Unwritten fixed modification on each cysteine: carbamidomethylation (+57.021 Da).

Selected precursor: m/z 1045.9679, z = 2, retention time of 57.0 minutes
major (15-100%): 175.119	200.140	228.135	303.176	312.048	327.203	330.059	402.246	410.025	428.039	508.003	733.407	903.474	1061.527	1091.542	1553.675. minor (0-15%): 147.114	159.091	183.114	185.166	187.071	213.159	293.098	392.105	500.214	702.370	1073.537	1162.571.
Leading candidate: NIVLCCAAGMS(+79.97)TSMLVQR (0.50); NIVLCCAAGMST(+79.97)SMLVQR (0.45); NIVLCCAAGMSTS(+79.97)MLVQR (0.05)
The fragments leave the site open.
Precursor neutral mass: 2089.921 Da
Peak identities, taking the likeliest candidate: {"y1": 175.119, "IV-28 internal": 185.166, "a2": 200.140, "IV internal": 213.159, "b2": 228.135, "y2": 303.176, "b3": 327.203, "CCA internal": 392.105, "y3": 402.246, "y6": 733.407, "y8-98": 903.474, "y10-98": 1091.542, "y11-98": 1162.571, "y14-98": 1553.675}

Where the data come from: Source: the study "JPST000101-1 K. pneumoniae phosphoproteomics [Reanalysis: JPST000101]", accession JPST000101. The biological source of the sample is Klebsiella pneumoniae. The sample: extract: phosphopeptide enrichment. Cleavage enzyme: trypsin. The mass spectrometer was TripleTOF 5600.